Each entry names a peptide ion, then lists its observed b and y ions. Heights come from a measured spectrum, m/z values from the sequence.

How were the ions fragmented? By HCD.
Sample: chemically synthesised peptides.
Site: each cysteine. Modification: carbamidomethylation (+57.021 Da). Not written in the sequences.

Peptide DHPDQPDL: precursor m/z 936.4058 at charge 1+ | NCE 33
247.129:108 "y2"
253.093:999 "b2"
344.182:556 "y3"
350.146:89 "b3"
465.173:404 "b4"
472.240:90 "y4"
593.231:678 "b5"
684.320:744 "y6"
690.284:28 "b6"
805.311:86 "b7"
821.379:51 "y7"

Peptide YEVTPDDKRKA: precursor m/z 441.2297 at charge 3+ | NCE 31
251.677:35 "y4^2+"
293.113:187 "b2"
309.190:101 "y5^2+"
366.704:46 "y6^2+"
374.251:37 "y3"
415.230:999 "y7^2+"
465.754:307 "y8^2+"
502.346:144 "y4"
515.288:105 "y9^2+"
579.809:150 "y10^2+"
617.373:123 "y5"
732.400:133 "y6"
829.453:598 "y7"
930.500:91 "y8"

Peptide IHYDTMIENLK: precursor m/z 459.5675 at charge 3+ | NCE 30
147.113:144 "y1"
251.150:409 "b2"
260.197:151 "y2"
265.124:6 "b4^2+"
308.687:83 "y5^2+"
315.648:42 "b5^2+"
374.240:219 "y3"
414.214:127 "b3"
503.282:723 "y4"
529.241:210 "b4"
616.366:999 "y5"
630.288:398 "b5"
747.407:95 "y6"
761.329:211 "b6"

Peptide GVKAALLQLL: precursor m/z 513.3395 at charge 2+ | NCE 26
132.102:167 "y1"
157.097:31 "b2"
245.186:462 "y2"
270.679:3 "b6^2+"
285.192:16 "b3"
327.221:146 "b7^2+"
356.229:58 "b4"
373.245:86 "y3"
391.250:367 "b8^2+"
427.266:92 "b5"
447.792:87 "b9^2+"
486.329:36 "y4"
540.350:340 "b6"
599.413:17 "y5"
653.434:423 "b7"
670.450:32 "y6"
741.487:6 "y7"
781.493:999 "b8"
869.582:58 "y8"
894.577:175 "b9"

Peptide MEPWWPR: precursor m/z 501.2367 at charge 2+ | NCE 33
175.119:48 "y1"
261.090:187 "b2"
272.172:155 "y2"
322.669:13 "y4^2+"
358.143:5 "b3"
371.195:803 "y5^2+"
458.251:415 "y3"
644.330:373 "y4"
741.383:999 "y5"
870.426:43 "y6"

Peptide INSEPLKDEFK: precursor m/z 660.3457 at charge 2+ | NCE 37
147.113:380 "y1"
228.134:529 "b2"
294.181:339 "y2"
315.166:227 "b3"
423.224:129 "y3"
438.745:206 "y7^2+"
444.209:11 "b4"
538.251:389 "y4"
546.782:34 "y9^2+"
603.804:60 "y10^2+"
666.346:355 "y5"
779.430:143 "y6"
876.483:999 "y7"
897.468:36 "b8"
1005.525:57 "y8"
1026.510:47 "b9"
1092.557:181 "y9"
1206.600:80 "y10"

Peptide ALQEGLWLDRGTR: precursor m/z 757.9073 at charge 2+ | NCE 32
175.119:356 "y1"
185.128:177 "b2"
276.167:33 "y2"
313.187:209 "b3"
333.188:344 "y3"
359.204:10 "y6^2+"
442.230:77 "b4"
452.243:88 "y7^2+"
489.289:999 "y4"
499.251:154 "b5"
508.785:53 "y8^2+"
537.296:888 "y9^2+"
601.817:90 "y10^2+"
604.316:64 "y5"
612.335:163 "b6"
665.847:258 "y11^2+"
717.400:45 "y6"
722.389:140 "y12^2+"
798.414:103 "b7"
903.480:65 "y7"
911.499:53 "b8"
1026.526:103 "b9"
1073.585:58 "y9"
1182.627:66 "b10"
1202.628:50 "y10"
1239.648:14 "b11"
1340.696:114 "b12"

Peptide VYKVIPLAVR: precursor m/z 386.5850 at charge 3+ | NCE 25
137.597:3 "y2^2+"
173.116:12 "y3^2+"
175.119:144 "y1"
263.139:54 "b2"
274.187:122 "y2"
278.184:618 "y5^2+"
302.197:18 "b5^2+"
334.726:8 "y6^2+"
345.224:999 "y3"
350.723:80 "b6^2+"
391.234:140 "b3"
448.308:93 "y8^2+"
458.309:523 "y4"
490.302:253 "b4"
492.318:8 "b9^2+"
529.840:74 "y9^2+"
555.361:921 "y5"
603.386:212 "b5"
668.445:90 "y6"
700.439:49 "b6"
767.514:160 "y7"
813.523:12 "b7"

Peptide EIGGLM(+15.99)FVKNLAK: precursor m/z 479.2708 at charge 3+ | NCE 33
147.113:380 "y1"
218.150:194 "y2"
243.134:50 "b2"
331.234:67 "y3"
336.724:18 "y6^2+"
357.177:20 "b4"
410.258:77 "y7^2+"
445.277:133 "y4"
483.776:462 "y8^2+"
540.318:192 "y9^2+"
553.289:61 "b10^2+"
568.828:165 "y10^2+"
573.372:235 "y5"
597.339:999 "y11^2+"
609.831:47 "b11^2+"
653.881:23 "y12^2+"
672.440:205 "y6"
819.509:416 "y7"
966.544:97 "y8"

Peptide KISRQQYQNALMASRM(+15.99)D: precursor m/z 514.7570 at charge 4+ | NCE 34
134.045:937 "y1"
242.186:78 "b2"
281.080:46 "y2"
371.222:76 "b6^2+"
382.872:73 "b9^3+"
406.551:73 "b10^3+"
444.246:48 "b11^3+"
452.754:112 "b7^2+"
487.926:173 "b12^3+"
516.783:353 "b8^2+"
524.213:216 "y4"
573.804:999 "b9^2+"
595.250:548 "y5"
609.323:700 "b10^2+"
665.865:102 "b11^2+"
726.291:614 "y6"
839.375:88 "y7"